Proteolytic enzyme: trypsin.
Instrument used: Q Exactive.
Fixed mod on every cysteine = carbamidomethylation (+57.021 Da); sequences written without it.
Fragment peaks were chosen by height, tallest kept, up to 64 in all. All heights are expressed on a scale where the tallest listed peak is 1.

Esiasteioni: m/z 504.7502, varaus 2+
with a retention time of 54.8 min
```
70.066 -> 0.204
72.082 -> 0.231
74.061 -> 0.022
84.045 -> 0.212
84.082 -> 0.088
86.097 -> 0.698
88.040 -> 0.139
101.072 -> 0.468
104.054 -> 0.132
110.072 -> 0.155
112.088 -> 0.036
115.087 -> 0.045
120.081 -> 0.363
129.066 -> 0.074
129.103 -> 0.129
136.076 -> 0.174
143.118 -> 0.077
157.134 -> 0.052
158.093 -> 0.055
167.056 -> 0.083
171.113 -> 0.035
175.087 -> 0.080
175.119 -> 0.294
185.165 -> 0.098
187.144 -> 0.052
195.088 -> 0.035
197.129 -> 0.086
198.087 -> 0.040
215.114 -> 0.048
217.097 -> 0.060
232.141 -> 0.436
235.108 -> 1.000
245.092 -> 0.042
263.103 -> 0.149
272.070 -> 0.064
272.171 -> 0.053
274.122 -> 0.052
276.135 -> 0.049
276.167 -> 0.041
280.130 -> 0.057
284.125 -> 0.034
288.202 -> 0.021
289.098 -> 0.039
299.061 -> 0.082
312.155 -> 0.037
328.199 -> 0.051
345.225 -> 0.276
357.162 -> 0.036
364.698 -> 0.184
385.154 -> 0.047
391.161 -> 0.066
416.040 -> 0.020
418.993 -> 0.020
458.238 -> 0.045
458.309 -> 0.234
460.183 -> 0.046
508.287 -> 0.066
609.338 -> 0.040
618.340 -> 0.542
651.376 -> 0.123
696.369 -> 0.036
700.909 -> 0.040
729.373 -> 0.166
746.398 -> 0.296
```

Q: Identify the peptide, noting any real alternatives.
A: DFQCIIGR (secure, 99%)

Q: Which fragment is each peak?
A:
84.045	imm. Q-NH3
86.097	imm. L/I
88.040	a1
101.072	imm. Q
112.088	imm. R-NH3
120.081	imm. F
143.118	internal IG-CO
158.093	y1-NH3
171.113	internal IG
175.119	y1
215.114	y2-NH3
232.141	y2
235.108	a2
245.092	b2-H2O
263.103	b2
274.122	internal CI
276.135	internal FQ
289.098	internal QC
328.199	y3-NH3
345.225	y3
391.161	b3
458.309	y4
618.340	y5
729.373	y6-NH3
746.398	y6

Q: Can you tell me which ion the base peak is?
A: m/z 235.108 = a2; the first 2 residues (DF), charge 1+, minus CO.

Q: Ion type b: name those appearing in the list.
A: b2 and b3.